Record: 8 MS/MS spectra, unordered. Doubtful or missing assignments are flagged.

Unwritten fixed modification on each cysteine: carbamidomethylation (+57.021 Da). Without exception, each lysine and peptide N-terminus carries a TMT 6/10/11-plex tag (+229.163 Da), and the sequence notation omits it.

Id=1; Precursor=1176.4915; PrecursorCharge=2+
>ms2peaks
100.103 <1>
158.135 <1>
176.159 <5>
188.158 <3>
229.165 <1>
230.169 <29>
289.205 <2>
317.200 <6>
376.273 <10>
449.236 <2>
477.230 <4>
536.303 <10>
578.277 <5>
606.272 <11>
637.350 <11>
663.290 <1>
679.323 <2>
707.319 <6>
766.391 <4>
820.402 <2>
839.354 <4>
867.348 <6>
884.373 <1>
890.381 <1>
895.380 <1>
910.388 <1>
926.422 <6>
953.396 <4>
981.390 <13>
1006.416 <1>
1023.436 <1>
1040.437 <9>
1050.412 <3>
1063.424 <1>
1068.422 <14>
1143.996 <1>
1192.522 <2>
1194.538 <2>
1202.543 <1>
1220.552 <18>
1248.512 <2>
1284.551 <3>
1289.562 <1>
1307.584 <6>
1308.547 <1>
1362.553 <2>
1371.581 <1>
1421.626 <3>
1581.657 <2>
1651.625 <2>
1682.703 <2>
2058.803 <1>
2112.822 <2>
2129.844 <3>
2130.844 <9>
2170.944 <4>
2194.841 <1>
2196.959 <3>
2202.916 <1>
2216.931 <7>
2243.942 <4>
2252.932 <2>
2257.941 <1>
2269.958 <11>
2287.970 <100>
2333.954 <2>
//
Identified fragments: no ion series assigned
Proposed peptide: unknown

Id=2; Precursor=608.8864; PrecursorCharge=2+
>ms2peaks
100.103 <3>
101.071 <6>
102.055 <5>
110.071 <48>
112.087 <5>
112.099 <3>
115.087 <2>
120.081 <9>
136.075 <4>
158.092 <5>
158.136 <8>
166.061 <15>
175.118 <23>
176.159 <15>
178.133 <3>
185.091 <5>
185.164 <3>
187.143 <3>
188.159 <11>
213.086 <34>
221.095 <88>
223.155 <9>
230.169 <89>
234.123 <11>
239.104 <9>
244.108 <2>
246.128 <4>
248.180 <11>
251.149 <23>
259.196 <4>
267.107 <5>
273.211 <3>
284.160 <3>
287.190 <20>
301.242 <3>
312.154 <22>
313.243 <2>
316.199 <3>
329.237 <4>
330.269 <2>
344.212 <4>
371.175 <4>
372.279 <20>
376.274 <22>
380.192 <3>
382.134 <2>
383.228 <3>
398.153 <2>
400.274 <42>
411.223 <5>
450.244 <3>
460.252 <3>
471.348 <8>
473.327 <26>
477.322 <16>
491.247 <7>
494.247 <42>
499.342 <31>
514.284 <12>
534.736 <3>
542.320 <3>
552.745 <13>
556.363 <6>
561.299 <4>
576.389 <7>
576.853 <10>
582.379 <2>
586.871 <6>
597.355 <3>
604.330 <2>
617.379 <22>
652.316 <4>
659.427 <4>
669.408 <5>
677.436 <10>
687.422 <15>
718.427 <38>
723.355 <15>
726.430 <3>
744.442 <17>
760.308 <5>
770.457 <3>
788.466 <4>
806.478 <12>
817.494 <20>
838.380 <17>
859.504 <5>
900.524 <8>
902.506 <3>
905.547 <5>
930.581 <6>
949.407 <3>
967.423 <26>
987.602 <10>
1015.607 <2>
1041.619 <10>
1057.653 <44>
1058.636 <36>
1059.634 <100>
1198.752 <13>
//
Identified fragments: 230.169 cleaved tag | 259.196 a1 | 287.190 b1 | 372.279 a2 | 376.274 y1 | 400.274 b2 | 471.348 a3 | 473.327 y2 | 499.342 b3 | 582.379 b4-H2O | 617.379 y4 | 659.427 a5 | 669.408 b5-H2O | 687.422 b5 | 718.427 y5 | 726.430 b6-H2O | 744.442 b6 | 817.494 y6 | 930.581 y7
Proposed peptide: GLVTSGPK [highly likely]
Error: -0.8 ppm

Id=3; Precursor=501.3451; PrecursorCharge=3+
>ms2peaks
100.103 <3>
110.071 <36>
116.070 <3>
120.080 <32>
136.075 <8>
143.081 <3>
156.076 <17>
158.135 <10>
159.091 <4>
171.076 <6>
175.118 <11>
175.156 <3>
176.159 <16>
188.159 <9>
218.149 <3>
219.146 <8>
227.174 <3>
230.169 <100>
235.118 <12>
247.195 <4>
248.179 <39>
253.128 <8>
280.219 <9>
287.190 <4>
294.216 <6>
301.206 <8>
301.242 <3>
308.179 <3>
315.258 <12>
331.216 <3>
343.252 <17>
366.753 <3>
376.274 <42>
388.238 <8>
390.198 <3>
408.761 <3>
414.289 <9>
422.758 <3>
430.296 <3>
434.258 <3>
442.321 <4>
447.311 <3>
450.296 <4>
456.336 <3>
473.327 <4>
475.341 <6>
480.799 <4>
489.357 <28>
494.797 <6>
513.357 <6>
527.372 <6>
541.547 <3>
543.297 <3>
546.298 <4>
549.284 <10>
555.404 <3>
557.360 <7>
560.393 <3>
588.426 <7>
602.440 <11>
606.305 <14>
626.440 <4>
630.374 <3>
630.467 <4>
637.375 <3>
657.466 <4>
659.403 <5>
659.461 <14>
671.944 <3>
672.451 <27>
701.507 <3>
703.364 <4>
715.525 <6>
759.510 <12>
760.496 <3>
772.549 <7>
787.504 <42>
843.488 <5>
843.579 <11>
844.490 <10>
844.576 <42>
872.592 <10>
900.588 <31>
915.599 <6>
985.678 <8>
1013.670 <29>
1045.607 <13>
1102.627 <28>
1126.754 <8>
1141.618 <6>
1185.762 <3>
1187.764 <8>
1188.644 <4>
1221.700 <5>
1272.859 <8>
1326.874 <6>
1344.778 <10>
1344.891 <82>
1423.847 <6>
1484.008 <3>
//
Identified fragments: 230.169 cleaved tag | 294.216 b1 2+ | 376.274 y1 | 489.357 y2 | 602.440 y3 | 630.467 a2 | 715.525 y4 | 759.510 a3 | 787.504 b3 | 872.592 a4 | 900.588 b4 | 915.599 y6 | 985.678 a5 | 1013.670 b5 | 1126.754 b6
Proposed peptide: KAELIIK [more likely than not] or IAEKIIK [less likely]
Different peptides fit this precursor.

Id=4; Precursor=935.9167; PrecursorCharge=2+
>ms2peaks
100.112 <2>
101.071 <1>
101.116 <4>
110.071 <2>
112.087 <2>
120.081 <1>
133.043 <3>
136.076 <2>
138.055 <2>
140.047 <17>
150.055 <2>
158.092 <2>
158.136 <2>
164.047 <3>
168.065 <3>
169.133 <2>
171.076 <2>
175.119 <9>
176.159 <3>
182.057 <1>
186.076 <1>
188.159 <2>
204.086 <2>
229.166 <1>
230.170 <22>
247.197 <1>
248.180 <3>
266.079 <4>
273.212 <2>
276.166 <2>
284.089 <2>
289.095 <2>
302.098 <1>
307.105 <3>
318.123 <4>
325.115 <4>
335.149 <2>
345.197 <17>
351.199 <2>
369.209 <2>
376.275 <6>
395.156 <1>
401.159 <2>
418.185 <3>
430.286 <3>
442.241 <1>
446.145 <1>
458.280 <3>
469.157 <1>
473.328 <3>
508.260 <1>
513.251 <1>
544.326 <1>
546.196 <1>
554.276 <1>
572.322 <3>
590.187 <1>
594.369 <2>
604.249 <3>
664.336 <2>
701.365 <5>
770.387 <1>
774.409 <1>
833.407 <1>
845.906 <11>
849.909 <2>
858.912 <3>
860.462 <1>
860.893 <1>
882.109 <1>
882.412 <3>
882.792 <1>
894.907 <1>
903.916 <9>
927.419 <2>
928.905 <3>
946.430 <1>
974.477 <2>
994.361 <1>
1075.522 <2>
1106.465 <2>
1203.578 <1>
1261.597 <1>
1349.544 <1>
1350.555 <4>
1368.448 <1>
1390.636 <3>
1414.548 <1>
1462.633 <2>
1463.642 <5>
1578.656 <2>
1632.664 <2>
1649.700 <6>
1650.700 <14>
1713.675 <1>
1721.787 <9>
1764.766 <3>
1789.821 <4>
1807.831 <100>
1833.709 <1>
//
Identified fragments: no ion series assigned
Proposed peptide: no reliable match

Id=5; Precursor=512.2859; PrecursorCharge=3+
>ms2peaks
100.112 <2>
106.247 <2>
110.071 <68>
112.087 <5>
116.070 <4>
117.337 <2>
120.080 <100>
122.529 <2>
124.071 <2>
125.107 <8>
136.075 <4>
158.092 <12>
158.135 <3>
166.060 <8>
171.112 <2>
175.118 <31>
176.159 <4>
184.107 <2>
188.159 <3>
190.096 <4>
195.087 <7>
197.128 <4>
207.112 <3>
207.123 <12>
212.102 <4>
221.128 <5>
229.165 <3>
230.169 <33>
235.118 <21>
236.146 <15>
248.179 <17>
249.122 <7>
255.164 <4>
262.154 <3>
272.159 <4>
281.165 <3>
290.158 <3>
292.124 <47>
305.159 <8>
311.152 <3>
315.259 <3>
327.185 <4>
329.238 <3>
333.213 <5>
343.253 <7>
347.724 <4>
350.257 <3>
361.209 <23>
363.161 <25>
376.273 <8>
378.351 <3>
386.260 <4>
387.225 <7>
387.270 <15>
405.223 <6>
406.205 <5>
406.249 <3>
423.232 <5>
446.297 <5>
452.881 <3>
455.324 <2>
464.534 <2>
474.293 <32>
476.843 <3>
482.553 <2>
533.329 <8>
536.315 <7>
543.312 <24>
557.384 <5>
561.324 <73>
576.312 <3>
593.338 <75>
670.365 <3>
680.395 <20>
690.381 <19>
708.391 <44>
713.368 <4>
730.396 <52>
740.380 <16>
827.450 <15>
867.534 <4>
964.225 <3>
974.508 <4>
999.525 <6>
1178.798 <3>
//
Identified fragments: 110.071 immonium H | 112.087 immonium R-NH3 | 120.080 immonium F | 158.092 y1-NH3 | 171.112 internal GL | 175.118 y1 | 195.087 internal HG | 207.123 internal PH-CO | 221.128 internal TF-CO | 230.169 cleaved tag | 235.118 internal PH | 249.122 internal TF | 272.159 internal GLT | 305.159 y2-NH3 | 333.213 a1 | 361.209 b1 | 405.223 y3-H2O | 406.205 y3-NH3 | 423.232 y3 | 446.297 a2 | 474.293 b2 | 533.329 a3 | 536.315 y4 | 543.312 b3-H2O | 561.324 b3 | 576.312 y5-NH3 | 593.338 y5 | 680.395 a4 | 690.381 b4-H2O | 708.391 b4 | 713.368 y6-NH3 | 730.396 y6 | 827.450 y7 | 974.508 y8 | 999.525 b7
Proposed peptide: MLSFPHGLTFR [almost certain]
Error: +1.9 ppm

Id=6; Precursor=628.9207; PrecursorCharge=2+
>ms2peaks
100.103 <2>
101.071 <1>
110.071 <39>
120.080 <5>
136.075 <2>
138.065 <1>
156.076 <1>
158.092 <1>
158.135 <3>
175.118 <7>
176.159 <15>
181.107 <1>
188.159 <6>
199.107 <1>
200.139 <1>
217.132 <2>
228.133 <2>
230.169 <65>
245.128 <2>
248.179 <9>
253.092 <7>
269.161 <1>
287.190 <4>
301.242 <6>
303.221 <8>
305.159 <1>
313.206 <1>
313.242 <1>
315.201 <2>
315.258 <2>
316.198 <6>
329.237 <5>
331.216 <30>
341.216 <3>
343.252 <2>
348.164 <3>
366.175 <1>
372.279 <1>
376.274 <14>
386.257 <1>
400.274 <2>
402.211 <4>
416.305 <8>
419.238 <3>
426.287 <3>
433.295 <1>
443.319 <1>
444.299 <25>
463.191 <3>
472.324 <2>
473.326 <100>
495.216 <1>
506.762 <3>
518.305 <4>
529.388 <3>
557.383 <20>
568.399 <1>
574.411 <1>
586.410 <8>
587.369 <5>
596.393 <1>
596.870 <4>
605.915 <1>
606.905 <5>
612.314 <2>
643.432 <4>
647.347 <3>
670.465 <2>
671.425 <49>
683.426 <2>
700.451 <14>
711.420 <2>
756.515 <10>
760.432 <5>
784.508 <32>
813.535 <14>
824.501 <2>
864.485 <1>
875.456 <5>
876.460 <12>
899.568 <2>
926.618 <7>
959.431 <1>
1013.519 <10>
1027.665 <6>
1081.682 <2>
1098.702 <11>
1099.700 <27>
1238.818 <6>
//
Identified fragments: 200.139 internal LN-CO | 228.133 internal LN | 230.169 cleaved tag | 303.221 a1 | 331.216 b1 | 341.216 internal ILN | 376.274 y1 | 416.305 a2 | 426.287 b2-H2O | 444.299 b2 | 473.326 y2 | 529.388 a3 | 557.383 b3 | 568.399 y3-H2O | 586.410 y3 | 643.432 a4 | 671.425 b4 | 683.426 y4-NH3 | 700.451 y4 | 756.515 a5 | 784.508 b5 | 813.535 y5 | 926.618 y6
Proposed peptide: TILNIPK [highly likely]
Error: -0.1 ppm

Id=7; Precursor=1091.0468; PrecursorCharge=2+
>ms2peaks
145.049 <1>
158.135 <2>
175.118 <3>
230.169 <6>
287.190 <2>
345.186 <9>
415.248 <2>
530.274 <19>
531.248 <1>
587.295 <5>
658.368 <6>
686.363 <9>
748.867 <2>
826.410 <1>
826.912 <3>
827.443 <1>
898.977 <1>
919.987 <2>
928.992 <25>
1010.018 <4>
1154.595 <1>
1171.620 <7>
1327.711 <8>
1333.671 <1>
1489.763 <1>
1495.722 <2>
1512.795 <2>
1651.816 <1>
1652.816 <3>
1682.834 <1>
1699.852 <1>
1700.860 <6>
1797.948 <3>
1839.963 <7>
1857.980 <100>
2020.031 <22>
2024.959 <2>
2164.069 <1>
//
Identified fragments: no ion series assigned
Proposed peptide: no reliable match

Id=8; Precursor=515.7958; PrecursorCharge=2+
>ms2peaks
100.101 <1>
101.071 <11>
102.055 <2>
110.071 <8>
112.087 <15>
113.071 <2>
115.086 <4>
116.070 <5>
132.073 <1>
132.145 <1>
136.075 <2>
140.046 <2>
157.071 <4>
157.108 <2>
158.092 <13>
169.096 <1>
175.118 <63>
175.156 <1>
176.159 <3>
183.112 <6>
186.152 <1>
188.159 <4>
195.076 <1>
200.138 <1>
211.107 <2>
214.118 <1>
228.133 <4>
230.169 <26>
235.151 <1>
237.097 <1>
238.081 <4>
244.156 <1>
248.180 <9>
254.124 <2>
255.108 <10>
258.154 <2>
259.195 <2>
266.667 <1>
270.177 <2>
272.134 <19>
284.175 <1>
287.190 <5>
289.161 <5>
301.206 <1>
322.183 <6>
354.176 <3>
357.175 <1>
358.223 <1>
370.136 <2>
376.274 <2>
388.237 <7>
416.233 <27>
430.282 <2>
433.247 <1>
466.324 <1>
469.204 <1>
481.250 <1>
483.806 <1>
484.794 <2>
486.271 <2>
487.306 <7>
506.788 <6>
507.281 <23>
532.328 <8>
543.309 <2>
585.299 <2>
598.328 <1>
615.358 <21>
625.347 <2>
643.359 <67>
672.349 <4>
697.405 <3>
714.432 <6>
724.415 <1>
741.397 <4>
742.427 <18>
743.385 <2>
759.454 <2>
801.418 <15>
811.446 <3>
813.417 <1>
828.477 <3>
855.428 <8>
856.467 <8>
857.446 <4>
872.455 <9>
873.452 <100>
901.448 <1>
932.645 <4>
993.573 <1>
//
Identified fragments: 101.071 immonium Q | 102.055 immonium E | 112.087 immonium R-NH3 | 157.108 y1-H2O | 158.092 y1-NH3 | 175.118 y1 | 200.138 internal VQ-CO | 214.118 internal VN | 228.133 internal VQ | 230.169 cleaved tag | 259.195 a1 | 272.134 y2-NH3 | 287.190 b1 | 289.161 y2 | 357.175 internal EVQ | 416.233 b2 | 487.306 a3 | 506.788 parent-H2O 2+ | 507.281 parent-NH3 2+ | 598.328 y5-NH3 | 615.358 y5 | 625.347 b4-H2O | 643.359 b4 | 714.432 a5 | 724.415 b5-H2O | 742.427 b5 | 828.477 a6 | 856.467 b6
Proposed peptide: GEVQVNR [less likely]

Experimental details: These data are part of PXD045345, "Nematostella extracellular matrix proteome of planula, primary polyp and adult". Organism(s): Nematostella vectensis. Proteins were subjected to digestion with trypsin. Instrument | Q Exactive.